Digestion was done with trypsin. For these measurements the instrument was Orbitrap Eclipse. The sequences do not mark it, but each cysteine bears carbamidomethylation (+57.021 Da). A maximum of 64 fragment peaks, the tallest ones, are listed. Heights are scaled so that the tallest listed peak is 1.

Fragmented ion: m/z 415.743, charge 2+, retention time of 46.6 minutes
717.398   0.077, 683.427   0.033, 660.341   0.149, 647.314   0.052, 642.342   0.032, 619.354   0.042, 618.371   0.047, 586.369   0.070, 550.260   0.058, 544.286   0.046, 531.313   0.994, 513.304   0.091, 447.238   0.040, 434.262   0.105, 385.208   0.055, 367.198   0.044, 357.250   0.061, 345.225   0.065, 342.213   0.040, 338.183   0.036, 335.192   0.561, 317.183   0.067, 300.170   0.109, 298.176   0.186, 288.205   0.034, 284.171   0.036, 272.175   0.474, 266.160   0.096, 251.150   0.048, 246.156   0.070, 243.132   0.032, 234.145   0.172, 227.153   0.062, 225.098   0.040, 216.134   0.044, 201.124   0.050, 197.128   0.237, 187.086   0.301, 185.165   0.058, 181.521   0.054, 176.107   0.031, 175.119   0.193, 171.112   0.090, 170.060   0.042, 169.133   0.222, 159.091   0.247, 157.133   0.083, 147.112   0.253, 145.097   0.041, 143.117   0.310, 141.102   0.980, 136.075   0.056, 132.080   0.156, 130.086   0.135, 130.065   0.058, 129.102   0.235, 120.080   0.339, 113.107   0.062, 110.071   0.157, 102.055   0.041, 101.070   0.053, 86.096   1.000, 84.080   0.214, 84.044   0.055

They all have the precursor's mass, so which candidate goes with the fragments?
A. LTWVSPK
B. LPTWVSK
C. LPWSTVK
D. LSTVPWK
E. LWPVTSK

(E)
b and y ions matched to peaks: 2 for A, 3 for B, 3 for C, 3 for D and 8 for E.

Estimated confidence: very strong
Peak assignments:
mz,ion
86.096,imm(L/I)
531.313,y(5)
335.192,y(3)
272.175,a(2)
147.112,y(1)
159.091,imm(W)
197.128,int PV
129.102,y(1)-H2O
169.133,int PV-CO
84.080,imm(K-NH3)
298.176,int PVT
234.145,y(2)
130.086,y(1)-NH3
300.170,b(2)
434.262,y(4)
266.160,y(5)++
513.304,y(5)-H2O
717.398,y(6)
317.183,y(3)-H2O
385.208,int PVTS
201.124,int VT
216.134,y(2)-H2O